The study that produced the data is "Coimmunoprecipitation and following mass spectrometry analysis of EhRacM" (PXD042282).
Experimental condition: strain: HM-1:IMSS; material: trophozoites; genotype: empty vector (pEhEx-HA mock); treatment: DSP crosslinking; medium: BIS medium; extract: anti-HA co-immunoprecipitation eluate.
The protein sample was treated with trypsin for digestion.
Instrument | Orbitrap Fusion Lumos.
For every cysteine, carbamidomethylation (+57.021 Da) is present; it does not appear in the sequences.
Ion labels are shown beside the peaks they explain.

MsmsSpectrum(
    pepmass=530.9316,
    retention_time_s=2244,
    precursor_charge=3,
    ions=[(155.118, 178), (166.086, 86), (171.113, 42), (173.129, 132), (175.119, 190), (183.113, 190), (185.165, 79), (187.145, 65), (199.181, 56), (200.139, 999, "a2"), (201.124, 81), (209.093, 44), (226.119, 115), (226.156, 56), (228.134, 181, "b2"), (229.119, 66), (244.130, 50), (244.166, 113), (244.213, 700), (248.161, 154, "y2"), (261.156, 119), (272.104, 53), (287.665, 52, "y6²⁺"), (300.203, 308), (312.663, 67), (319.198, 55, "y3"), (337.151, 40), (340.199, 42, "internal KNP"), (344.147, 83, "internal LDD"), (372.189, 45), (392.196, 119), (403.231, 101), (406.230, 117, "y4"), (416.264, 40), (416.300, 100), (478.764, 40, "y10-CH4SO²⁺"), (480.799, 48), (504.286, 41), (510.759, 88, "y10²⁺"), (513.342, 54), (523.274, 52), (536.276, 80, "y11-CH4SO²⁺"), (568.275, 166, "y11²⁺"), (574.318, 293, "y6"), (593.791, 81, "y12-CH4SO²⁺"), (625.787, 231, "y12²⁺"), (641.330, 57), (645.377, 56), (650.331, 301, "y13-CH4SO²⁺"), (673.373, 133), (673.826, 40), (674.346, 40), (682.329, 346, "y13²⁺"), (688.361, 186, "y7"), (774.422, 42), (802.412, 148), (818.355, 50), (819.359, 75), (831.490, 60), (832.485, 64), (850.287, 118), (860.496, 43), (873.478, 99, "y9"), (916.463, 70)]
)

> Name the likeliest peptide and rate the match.
1. NILDDM(ox)GKNPASATK: very high, 99%

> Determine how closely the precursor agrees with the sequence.
Error +0.7 ppm vs. calculated m/z 530.9313.

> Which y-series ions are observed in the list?
y2, y3, y4, y6, y7, y9, y10, y11, y12 and y13.

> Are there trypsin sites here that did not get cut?
The count is 1, after K8.

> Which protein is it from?
TPR repeat protein (EHI_023300, C4LUP1), residues 527 to 541.